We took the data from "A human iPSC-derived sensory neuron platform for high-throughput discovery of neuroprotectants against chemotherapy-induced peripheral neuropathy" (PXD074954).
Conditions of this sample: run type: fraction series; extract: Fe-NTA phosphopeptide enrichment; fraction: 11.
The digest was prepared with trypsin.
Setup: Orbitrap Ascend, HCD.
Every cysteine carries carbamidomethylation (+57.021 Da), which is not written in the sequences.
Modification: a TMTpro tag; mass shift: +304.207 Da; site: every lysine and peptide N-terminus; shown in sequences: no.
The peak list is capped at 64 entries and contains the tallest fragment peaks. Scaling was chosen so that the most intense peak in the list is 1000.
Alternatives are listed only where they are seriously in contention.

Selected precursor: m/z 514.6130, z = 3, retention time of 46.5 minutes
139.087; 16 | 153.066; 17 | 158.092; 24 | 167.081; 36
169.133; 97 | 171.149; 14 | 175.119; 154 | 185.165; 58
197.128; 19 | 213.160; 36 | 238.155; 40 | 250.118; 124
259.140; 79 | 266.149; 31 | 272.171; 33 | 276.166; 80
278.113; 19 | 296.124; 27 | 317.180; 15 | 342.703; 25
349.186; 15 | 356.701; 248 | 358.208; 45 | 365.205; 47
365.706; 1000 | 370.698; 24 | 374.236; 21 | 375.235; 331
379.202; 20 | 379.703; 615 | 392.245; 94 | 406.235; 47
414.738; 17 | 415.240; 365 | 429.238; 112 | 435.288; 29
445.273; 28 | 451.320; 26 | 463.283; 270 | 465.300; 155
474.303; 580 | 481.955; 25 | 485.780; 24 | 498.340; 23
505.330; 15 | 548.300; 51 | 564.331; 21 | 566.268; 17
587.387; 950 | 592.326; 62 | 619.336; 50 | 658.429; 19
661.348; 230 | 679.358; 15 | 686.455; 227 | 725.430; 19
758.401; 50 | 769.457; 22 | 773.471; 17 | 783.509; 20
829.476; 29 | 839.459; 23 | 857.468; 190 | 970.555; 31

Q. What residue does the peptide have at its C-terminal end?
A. The residue is arginine (R).

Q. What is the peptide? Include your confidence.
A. SAES(ph)PVLVVTR, confident, 99%

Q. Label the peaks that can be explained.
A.
y1 +R	175.119
y2 +T	276.166
y3 +V	375.235
y4 +V	474.303
y5 +L	587.387
y6 +V	686.455
y7 +P	783.509
b1 +S	392.245
b2 +A	463.283
b3 +E	592.326
y1-NH3	158.092
y2-NH3	259.140
y3-NH3	358.208
b2-H2O	445.273
b4-H3PO4	661.348
b5-H3PO4	758.401
b6-H3PO4	857.468
b7-H3PO4	970.555
a2	435.288
a3	564.331
precursor-H3PO4³⁺	481.955
internal PV-CO	169.133
internal VL-CO	185.165
internal PV	197.128
internal VL	213.160

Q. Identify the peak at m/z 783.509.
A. It is y7 at m/z 783.509: the last 7 residues (PVLVVTR), charge 1+.

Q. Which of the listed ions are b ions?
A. b1, b2 and b3.